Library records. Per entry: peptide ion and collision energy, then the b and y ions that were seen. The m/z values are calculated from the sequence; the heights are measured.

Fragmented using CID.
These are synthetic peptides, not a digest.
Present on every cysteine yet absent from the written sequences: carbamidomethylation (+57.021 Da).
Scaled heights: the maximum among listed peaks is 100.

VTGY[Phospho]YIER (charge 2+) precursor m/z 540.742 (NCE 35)
175.1190|3 = y1
201.1234|16 = b2
304.1616|5 = y2
417.2456|3 = y3
440.6837|16 = y6(2+)
491.2075|46 = y7(2+)
501.1745|7 = b4
580.3090|9 = y4
664.2378|1 = b5
777.3219|3 = b6
823.3386|5 = y5
880.3600|100 = y6
906.3645|5 = b7
981.4077|12 = y7

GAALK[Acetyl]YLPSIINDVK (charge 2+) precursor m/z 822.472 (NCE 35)
313.1870|2 = b4
475.2511|4 = y4
483.2926|13 = b5
588.3351|6 = y5
646.3559|19 = b6
666.3821|5 = y11(2+)
701.4192|2 = y6
722.9241|9 = y12(2+)
758.4427|3 = y13(2+)
759.4399|61 = b7
788.4512|3 = y7
856.4927|2 = b8
885.5040|100 = y8
943.5247|1 = b9
998.5881|32 = y9
1056.6088|4 = b10
1161.6514|46 = y10
1169.6929|4 = b11
1283.7358|1 = b12
1331.7570|7 = y11
1398.7627|2 = b13
1497.8312|3 = b14

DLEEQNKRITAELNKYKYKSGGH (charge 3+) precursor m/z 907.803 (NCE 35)
270.1197|6 = y3
357.1517|27 = y4
358.1609|9 = b3
388.7061|3 = y7(2+)
470.2378|6 = y8(2+)
485.2467|21 = y5
487.2035|6 = b4
534.2853|9 = y9(2+)
563.7962|3 = b9(2+)
591.3067|3 = y10(2+)
614.3200|3 = b10(2+)
615.2620|3 = b5
647.8488|18 = y11(2+)
648.3100|73 = y6
649.8386|15 = b11(2+)
712.3701|3 = y12(2+)
714.3599|24 = b12(2+)
729.3050|9 = b6
770.9019|36 = b13(2+)
776.4050|51 = y7
798.4125|9 = y14(2+)
827.9234|30 = b14(2+)
854.9545|18 = y15(2+)
857.4000|36 = b7
891.9709|94 = b15(2+)
933.0051|9 = y16(2+)
939.4683|91 = y8
973.5025|30 = b16(2+)
997.0526|12 = y17(2+)
1013.5010|12 = b8
1037.5500|67 = b17(2+)
1054.0740|15 = y18(2+)
1067.5632|21 = y9
1118.1033|18 = y19(2+)
1119.0817|48 = b18(2+)
1126.5851|12 = b9
1181.6062|24 = y10
1183.1292|55 = b19(2+)
1226.6451|27 = b20(2+)
1227.6328|21 = b10
1247.1459|9 = y21(2+)
1255.1559|18 = b21(2+)
1283.6666|100 = b22(2+)
1294.6902|18 = y11
1298.6699|18 = b11
1427.7125|27 = b12
1494.7699|6 = y13
1540.7965|9 = b13
1654.8395|6 = b14

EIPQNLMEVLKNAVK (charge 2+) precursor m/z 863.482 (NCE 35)
340.1867|1 = b3
431.2613|3 = y4
559.3562|3 = y5
629.8630|2 = y11(2+)
672.4403|3 = y6
695.3723|1 = b6
742.4187|100 = y13(2+)
771.5087|3 = y7
790.4293|2 = b14(2+)
798.9608|7 = y14(2+)
826.4128|2 = b7
900.5513|4 = y8
1031.5918|6 = y9
1054.5238|1 = b9
1144.6758|2 = y10
1167.6078|2 = b10
1258.7188|5 = y11
1483.8301|3 = y13

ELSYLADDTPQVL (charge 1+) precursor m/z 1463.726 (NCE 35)
456.2816|6 = y4
557.3293|5 = y5
606.3134|2 = b5
677.3505|3 = b6
787.3832|3 = y7
792.3774|5 = b7
858.4203|7 = y8
907.4044|6 = b8
971.5044|6 = y9
1008.4520|57 = b9
1105.5048|2 = b10
1134.5677|5 = y10
1221.5997|7 = y11
1233.5634|9 = b11
1332.6318|100 = b12
1334.6838|2 = y12

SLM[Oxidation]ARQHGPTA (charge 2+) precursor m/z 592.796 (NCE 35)
191.1026|3 = y2
201.1234|2 = b2
288.1554|32 = y3
345.1768|25 = y4
420.7109|17 = b7(2+)
449.2216|35 = b8(2+)
482.2358|44 = y5
497.7480|20 = b9(2+)
548.2719|53 = b10(2+)
549.2797|48 = y10(2+)
575.2970|30 = b5
610.2944|7 = y6
703.3556|49 = b6
840.4145|100 = b7
897.4360|49 = b8
984.4680|1 = y9

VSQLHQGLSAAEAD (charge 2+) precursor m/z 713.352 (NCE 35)
315.1663|2 = b3
334.1245|4 = y3
405.1616|5 = y4
428.2504|2 = b4
476.1987|3 = y5
499.7305|1 = y10(2+)
511.2749|6 = b10(2+)
546.7935|10 = b11(2+)
556.2725|1 = y11(2+)
563.2308|13 = y6
565.3093|7 = b5
611.3148|82 = b12(2+)
620.3018|13 = y12(2+)
646.8333|100 = b13(2+)
663.8179|4 = y13(2+)
676.3148|5 = y7
693.3679|6 = b6
733.3363|2 = y8
750.3893|3 = b7
861.3948|5 = y9
863.4734|28 = b8
950.5054|11 = b9
998.4537|8 = y10
1021.5425|18 = b10
1092.5796|24 = b11
1111.5378|2 = y11
1221.6222|7 = b12

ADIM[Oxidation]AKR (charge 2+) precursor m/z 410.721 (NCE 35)
175.1190|9 = y1
187.0713|3 = b2
261.1469|4 = y4(2+)
300.1554|3 = b3
303.2139|5 = y2
317.6889|100 = y5(2+)
374.2510|13 = y3
375.2024|13 = y6(2+)
447.1908|3 = b4
518.2279|3 = b5
521.2864|11 = y4
634.3705|6 = y5